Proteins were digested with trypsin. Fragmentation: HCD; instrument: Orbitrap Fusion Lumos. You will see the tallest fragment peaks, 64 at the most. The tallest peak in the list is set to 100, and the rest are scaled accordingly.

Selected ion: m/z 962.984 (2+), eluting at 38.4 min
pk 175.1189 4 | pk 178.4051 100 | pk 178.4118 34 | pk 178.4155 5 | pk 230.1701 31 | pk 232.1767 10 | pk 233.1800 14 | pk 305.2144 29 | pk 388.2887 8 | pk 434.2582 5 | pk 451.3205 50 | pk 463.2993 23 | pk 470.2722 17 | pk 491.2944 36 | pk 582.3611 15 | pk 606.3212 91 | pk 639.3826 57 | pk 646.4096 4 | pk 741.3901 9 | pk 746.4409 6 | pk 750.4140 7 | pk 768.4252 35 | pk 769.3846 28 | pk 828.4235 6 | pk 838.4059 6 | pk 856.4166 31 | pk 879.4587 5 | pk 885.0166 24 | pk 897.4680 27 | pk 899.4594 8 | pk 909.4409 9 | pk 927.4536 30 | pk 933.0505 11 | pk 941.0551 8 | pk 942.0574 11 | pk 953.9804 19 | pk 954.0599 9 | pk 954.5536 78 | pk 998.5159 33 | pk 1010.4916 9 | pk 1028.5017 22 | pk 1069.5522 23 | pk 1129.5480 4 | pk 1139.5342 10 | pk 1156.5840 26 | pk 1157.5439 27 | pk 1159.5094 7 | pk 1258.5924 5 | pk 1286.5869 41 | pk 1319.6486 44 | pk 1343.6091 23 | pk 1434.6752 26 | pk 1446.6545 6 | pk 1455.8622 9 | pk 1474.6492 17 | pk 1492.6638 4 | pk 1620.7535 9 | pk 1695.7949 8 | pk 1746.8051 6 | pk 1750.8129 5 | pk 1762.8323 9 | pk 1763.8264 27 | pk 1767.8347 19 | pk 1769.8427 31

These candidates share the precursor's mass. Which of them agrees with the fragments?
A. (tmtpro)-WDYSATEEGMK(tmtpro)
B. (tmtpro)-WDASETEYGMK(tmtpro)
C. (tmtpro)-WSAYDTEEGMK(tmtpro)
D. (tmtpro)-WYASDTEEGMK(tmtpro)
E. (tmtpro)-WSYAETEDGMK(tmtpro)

Candidate A, (tmtpro)-WDYSATEEGMK(tmtpro). Matched fragment ions of the b and y series: 20 for A, 10 for B, 14 for C, 14 for D and 9 for E.

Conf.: almost certain, 99%
Annotated peaks:
305.2144,intact tag
451.3205,y1
463.2993,a1
491.2944,b1
582.3611,y2
606.3212,b2
639.3826,y3
741.3901,a3
750.4140,y4-H2O
768.4252,y4
769.3846,b3
828.4235,a4
838.4059,b4-H2O
856.4166,b4
879.4587,y5-H2O
897.4680,y5
899.4594,a5
909.4409,b5-H2O
927.4536,b5
953.9804,precursor-H2O²⁺
998.5159,y6
1010.4916,b6-H2O
1028.5017,b6
1069.5522,y7
1129.5480,a7
1139.5342,b7-H2O
1156.5840,y8
1157.5439,b7
1258.5924,a8
1286.5869,b8
1319.6486,y9
1343.6091,b9
1434.6752,y10
1446.6545,a10
1474.6492,b10